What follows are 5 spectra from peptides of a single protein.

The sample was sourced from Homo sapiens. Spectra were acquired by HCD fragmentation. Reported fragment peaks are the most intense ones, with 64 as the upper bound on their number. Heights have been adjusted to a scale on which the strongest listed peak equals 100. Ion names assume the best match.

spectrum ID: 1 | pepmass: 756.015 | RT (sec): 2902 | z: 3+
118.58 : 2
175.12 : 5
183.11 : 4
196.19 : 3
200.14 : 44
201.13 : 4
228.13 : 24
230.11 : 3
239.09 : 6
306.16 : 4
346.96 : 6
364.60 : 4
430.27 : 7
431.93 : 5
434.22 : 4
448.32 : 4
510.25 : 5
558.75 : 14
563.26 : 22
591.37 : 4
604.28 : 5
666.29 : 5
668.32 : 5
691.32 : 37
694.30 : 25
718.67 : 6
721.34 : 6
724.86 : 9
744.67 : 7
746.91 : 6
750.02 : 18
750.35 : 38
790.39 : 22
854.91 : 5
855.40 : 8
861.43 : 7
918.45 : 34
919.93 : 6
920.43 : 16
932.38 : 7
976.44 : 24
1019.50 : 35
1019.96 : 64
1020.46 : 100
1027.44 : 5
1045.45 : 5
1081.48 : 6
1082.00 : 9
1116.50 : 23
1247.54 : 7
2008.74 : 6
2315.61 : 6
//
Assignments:
y1: 175.12
y2: 306.16
y3: 434.22
y4: 563.26
y5: 691.32
y6: 790.39
y7: 861.43
y8: 918.45
y9: 1019.50
y9++: 510.25
y19++: 976.44
b11: 932.38
b12: 1045.45
b13: 1116.50
b14: 1247.54
b12-H2O: 1027.44
prec-H2O+++: 750.02
internal-GAV: 228.13
internal-TGA: 230.11
prec-H2O+++ M+1: 750.35
Shortlist:
1) IGSGEMGAGDGLAMTGAVQEQMR, probability 98%

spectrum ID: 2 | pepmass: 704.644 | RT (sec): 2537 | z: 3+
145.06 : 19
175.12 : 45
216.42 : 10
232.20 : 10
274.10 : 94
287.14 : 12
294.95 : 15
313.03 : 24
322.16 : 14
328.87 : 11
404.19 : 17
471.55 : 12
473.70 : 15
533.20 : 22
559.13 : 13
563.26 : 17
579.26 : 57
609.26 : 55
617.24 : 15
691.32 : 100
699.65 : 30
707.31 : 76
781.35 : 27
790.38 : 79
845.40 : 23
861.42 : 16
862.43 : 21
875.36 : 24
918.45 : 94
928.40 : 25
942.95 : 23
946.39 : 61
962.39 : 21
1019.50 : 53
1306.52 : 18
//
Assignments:
y1: 175.12
y4: 563.26
y5: 691.32
y6: 790.38
y7: 861.42
y8: 918.45
y9: 1019.50
b2: 145.06
b3: 274.10
b6: 533.20
b10: 875.36
b11: 946.39
y15-H2O++: 781.35
y17-H2O++: 845.40
b11-H2O: 928.40
Shortlist:
1) SGEMGAGDGLAM(+15.99)TGAVQEQMR, probability 99%

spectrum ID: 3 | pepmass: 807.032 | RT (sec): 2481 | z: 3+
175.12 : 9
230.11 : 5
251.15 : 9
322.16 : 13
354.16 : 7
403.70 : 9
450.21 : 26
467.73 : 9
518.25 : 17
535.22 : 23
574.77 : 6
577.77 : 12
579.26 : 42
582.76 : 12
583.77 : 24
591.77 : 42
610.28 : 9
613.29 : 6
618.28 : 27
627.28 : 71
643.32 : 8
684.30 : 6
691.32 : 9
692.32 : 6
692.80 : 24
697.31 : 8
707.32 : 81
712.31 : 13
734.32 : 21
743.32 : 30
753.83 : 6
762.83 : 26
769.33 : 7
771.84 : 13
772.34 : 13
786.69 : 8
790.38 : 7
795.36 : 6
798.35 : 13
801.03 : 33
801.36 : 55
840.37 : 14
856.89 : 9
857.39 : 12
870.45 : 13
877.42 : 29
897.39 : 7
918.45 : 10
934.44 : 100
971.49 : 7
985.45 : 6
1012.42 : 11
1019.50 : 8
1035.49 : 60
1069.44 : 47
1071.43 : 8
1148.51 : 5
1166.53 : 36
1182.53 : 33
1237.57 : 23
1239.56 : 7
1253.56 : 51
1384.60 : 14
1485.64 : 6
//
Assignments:
y1: 175.12
y2: 322.16
y3: 450.21
y4: 579.26
y5: 707.32
y5++: 354.16
y6++: 403.70
y7: 877.42
y8: 934.44
y8++: 467.73
y9: 1035.49
y9++: 518.25
y10: 1166.53
y10++: 583.77
y11: 1237.57
b2: 251.15
b7: 712.31
b8: 769.33
b9: 840.37
b10: 897.39
b11: 1012.42
b12: 1069.44
b12++: 535.22
b13: 1182.53
b13++: 591.77
b14: 1253.56
b14++: 627.28
b15: 1384.60
b15++: 692.80
b16: 1485.64
b16++: 743.32
b17++: 771.84
b19++: 856.89
b21++: 985.45
y5-CH4SO: 643.32
y8-CH4SO: 870.45
y9-CH4SO: 971.49
y10-H2O: 1148.51
y10-H2O++: 574.77
y11-H2O++: 610.28
b13-H2O++: 582.76
b14-H2O++: 618.28
b16-H2O++: 734.32
b17-H2O++: 762.83
b18-H2O++: 798.35
prec-H2O+++: 801.03
prec-NH3+++: 801.36
internal-TGA: 230.11
b19++ M+1: 857.39
Shortlist:
1) HIGSGEMGAGDGLAMTGAVQEQM(+15.99)R, probability 99%

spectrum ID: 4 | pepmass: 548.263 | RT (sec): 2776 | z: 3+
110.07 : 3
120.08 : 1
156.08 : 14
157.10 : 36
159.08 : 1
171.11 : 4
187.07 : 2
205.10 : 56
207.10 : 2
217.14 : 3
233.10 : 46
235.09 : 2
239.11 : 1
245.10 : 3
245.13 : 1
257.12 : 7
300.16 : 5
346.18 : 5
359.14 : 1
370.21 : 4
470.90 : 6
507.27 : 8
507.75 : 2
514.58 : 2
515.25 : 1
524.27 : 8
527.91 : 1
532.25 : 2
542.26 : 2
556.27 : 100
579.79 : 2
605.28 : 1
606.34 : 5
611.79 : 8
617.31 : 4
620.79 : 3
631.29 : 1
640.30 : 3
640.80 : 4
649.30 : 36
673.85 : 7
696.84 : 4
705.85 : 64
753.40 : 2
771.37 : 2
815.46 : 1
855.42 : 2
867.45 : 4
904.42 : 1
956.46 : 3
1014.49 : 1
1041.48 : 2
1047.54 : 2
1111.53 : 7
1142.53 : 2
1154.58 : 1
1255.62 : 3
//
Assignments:
y1: 156.08
y2: 257.12
y3: 370.21
y4: 507.27
y5: 606.34
y6: 753.40
y7: 867.45
y8: 1014.49
y8++: 507.75
y9: 1111.53
y9++: 556.27
y10++: 620.79
y11++: 649.30
y12++: 705.85
y12+++: 470.90
y13++: 771.37
y13+++: 514.58
b2: 233.10
b3: 346.18
b5: 532.25
y2-H2O: 239.11
y4-H2O++: 245.13
y9-CH4SO: 1047.54
y9-CH4SO++: 524.27
y10-H2O++: 611.79
y11-CH4SO++: 617.31
y11-H2O++: 640.30
y12-CH4SO++: 673.85
y12-H2O++: 696.84
a2: 205.10
prec-H2O+++: 542.26
internal-GE-CO: 159.08
internal-IG: 171.11
internal-GE: 187.07
internal-PM(+15.99): 245.10
internal-IGE: 300.16
internal-PM(+15.99)N: 359.14
internal-PM(+15.99)NFV: 605.28
immonium H: 110.07
immonium F: 120.08
y11-H2O++ M+1: 640.80
Shortlist:
1) TMIGEPM(+15.99)NFVHLTH, probability 99%

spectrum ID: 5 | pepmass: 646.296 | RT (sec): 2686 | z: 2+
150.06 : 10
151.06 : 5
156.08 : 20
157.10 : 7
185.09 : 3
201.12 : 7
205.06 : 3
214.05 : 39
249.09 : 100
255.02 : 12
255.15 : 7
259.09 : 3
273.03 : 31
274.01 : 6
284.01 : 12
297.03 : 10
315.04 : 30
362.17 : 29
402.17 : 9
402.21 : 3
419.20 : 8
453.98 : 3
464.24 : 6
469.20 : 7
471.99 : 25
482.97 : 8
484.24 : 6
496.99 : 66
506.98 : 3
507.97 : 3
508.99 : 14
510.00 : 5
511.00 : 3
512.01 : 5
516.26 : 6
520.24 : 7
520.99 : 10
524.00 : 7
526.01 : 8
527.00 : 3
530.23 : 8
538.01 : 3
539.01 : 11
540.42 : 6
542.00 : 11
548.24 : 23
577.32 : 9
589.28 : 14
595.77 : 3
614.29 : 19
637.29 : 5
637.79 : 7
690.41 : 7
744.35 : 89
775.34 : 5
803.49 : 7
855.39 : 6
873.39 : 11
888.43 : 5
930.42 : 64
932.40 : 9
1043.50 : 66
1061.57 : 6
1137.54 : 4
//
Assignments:
y1: 156.08
y2: 255.15
y3: 402.21
y4: 516.26
y6: 744.35
y7: 873.39
y8: 930.42
y9: 1043.50
y10++: 595.77
b2: 249.09
b3: 362.17
b4: 419.20
b5: 548.24
y7-H2O: 855.39
b2-CH4SO: 185.09
b5-CH4SO: 484.24
b5-H2O: 530.23
a5: 520.24
prec-CH4SO++: 614.29
prec-H2O++: 637.29
internal-PMNFV: 589.28
prec-H2O++ M+1: 637.79
Shortlist:
1) TM(+15.99)IGEPMNFVH, probability 99%

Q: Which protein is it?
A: CDC42 small effector protein 1 (CDC42SE1, Q9NRR8).

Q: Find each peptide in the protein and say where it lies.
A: TMIGEPMNFVH (28-38), TMIGEPMNFVHLTH (28-41), HIGSGEMGAGDGLAMTGAVQEQMR (41-64), IGSGEMGAGDGLAMTGAVQEQMR (42-64), SGEMGAGDGLAMTGAVQEQMR (44-64).

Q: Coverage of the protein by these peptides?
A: 47% of the protein: 37 of 79 residues.